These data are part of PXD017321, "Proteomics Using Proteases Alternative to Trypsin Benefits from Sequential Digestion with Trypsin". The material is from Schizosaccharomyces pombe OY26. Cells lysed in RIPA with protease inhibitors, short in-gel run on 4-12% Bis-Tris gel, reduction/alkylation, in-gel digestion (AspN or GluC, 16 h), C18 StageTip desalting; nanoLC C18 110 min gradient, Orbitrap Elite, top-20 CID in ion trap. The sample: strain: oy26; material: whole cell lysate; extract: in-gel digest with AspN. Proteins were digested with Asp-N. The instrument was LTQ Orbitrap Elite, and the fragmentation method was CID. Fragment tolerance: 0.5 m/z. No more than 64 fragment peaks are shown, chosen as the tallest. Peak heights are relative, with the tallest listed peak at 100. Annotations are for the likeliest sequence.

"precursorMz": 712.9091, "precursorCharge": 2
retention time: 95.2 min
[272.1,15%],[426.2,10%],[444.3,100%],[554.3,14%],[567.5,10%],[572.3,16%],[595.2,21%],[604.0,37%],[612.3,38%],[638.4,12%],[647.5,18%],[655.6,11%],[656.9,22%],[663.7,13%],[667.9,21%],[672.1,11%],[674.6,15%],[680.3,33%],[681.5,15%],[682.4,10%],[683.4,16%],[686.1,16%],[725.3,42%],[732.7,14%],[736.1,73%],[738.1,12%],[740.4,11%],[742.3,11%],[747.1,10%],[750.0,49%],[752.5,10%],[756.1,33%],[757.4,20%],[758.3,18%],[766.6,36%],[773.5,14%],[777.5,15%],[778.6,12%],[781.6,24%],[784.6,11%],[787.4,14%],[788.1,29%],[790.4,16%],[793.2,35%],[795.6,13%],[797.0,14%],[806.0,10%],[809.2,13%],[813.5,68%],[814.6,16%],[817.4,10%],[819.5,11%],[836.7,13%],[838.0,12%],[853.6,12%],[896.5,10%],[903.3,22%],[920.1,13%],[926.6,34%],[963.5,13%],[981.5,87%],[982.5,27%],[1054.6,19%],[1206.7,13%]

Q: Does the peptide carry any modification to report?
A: No, none.

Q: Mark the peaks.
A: 444.3 y5, 981.5 b9, 813.5 y8, 725.3 b7, 612.3 b6, 604.0 b12 2+, 926.6 y9, 982.5 b9 iso1, 595.2 b6-NH3, 1054.6 y10, 572.3 y6, 814.6 y8 iso1, 272.1 b3, 554.3 y6-H2O, 963.5 b9-H2O, 1206.7 b12, 853.6 b8, 655.6 y13 2+, 426.2 y5-H2O

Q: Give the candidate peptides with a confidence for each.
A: DGVVQLIKQPGASL - 99%